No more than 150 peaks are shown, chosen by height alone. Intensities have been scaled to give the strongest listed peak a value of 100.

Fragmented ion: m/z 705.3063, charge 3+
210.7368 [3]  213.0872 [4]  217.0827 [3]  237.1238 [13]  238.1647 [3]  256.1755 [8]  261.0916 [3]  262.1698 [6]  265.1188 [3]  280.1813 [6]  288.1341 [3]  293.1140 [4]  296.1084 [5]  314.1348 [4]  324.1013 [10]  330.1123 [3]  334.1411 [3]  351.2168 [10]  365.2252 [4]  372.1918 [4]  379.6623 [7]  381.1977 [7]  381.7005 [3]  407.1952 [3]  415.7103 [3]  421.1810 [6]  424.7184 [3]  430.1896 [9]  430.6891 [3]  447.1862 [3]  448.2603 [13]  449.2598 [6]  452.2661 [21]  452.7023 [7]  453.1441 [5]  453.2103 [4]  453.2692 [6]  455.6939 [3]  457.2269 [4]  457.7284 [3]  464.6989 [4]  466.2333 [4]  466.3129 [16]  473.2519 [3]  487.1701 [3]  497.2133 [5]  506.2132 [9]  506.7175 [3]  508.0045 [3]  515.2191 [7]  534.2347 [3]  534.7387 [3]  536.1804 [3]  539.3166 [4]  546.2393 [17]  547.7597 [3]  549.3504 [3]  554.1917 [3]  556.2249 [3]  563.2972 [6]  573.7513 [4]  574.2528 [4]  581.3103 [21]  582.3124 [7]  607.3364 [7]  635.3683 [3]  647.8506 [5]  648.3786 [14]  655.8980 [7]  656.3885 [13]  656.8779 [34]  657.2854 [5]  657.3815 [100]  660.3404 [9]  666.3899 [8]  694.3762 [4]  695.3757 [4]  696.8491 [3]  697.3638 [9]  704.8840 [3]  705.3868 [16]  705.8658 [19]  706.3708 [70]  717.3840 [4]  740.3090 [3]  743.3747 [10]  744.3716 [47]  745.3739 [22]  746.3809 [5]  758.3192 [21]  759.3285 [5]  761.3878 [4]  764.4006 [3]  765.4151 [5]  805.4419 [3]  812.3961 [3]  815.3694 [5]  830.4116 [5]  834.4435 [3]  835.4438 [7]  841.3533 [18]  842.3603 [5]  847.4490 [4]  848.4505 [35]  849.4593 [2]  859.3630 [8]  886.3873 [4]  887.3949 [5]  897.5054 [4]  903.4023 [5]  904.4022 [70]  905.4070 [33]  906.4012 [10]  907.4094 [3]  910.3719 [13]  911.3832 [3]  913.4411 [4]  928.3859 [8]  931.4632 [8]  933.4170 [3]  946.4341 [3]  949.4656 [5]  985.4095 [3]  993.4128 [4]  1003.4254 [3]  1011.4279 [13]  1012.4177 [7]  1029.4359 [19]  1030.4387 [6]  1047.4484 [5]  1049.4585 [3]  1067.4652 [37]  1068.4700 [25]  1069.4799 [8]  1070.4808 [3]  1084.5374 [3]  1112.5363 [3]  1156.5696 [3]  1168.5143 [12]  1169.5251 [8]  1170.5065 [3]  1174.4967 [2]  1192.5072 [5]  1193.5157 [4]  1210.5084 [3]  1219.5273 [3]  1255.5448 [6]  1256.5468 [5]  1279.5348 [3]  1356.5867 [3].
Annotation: y2 +EK[+4.0251] 280.1813, y3 +A 351.2168, y4 +T 452.2661, y5 +E 581.3103, y6 +Y 744.3716, y7 +C[+57.0215] 904.4022, y7 2+ 452.7023, y8 +Y 1067.4652, y8 2+ 534.2347, y9 +T 1168.5143, y10 +S 1255.5448, y11 +T 1356.5867, b3 +TTR[+6.0201] 365.2252, b4 +T[+79.9663] 546.2393, b6 +PD 758.3192, b6 2+ 379.6623, b7 +T 859.3630, b7 2+ 430.1896, b9 +ST 1047.4484, b10 +Y 1210.5084, y2-H2O 262.1698, y5-H2O 563.2972, y7-H2O 886.3873, y8-H2O 1049.4585, b4-H3PO4 448.2603, b6-H3PO4 660.3404, b6-H2O 740.3090, b7-H3PO4 761.3878, b7-H2O 841.3533, b7-H3PO4 2+ 381.1977, b7-H2O 2+ 421.1810, b8-H2O 928.3859, b8-H3PO4 2+ 424.7184, b8-H2O 2+ 464.6989, b9-H3PO4 949.4656, b9-H2O 1029.4359, b9-H2O 2+ 515.2191, b10-H3PO4 1112.5363, b10-H2O 1192.5072, internal PD 213.0872, internal DT 217.0827, internal TY-CO 237.1238, internal TY 265.1188, internal YE 293.1140, internal YC[+57.0215]-CO 296.1084, internal PDT 314.1348, internal YC[+57.0215] 324.1013, internal C[+57.0215]YE 453.1441, internal C[+57.0215]YET 554.1917, internal R[+6.0201]T[+79.9663]PD 556.2249, b7-H3PO4 2+ iso1 381.7005, b7 2+ iso1 430.6891, b4-H3PO4 iso1 449.2598, y8 2+ iso1 534.7387, y5 iso1 582.3124, y6 iso1 745.3739, y6 iso2 746.3809, b6 iso1 759.3285, b7-H2O iso1 842.3603, y7 iso1 905.4070, b9-H2O iso1 1030.4387, y8 iso1 1068.4700, y8 iso2 1069.4799, y8 iso3 1070.4808, y9 iso1 1169.5251, b10-H2O iso1 1193.5157, y10 iso1 1256.5468
Best candidate: TTR[+6.0201]T[+79.9663]PDTSTYC[+57.0215]YETAEK[+4.0251] (very likely); TT[+79.9663]R[+6.0201]TPDTSTYC[+57.0215]YETAEK[+4.0251] (long shot)
PTMs: a heavy SILAC label on R3, phosphorylation on T4, carbamidomethylation on C11 and a SILAC label on K17
Chemical formula: C78[13C]6H127[2H]4N22O37PS
Intensity explained: 51%
Bond coverage: 12 of 16
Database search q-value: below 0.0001
Protein: Microtubule-associated protein 1B (MAP1B, P46821)
Position in protein: 2031-2047
Taxon: Homo sapiens
Measured neutral mass: 2112.897 Da
Residues the ladder does not order: T1-R3, P5-D6, E16-K17

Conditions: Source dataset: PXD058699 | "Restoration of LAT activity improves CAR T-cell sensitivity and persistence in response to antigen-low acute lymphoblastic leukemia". Sampled organism(s): Homo sapiens. Conditions of this sample: strain: Jurkat (CD22BBz CAR clone) co-incubated with NALM6; material: cells; time: 15 min co-incubation; extract: phosphopeptides (TiO2 and Fe-NTA enrichment); fraction: high pH fraction 5. The sample was digested using trypsin. Spectra were recorded on Q Exactive HF-X using HCD fragmentation.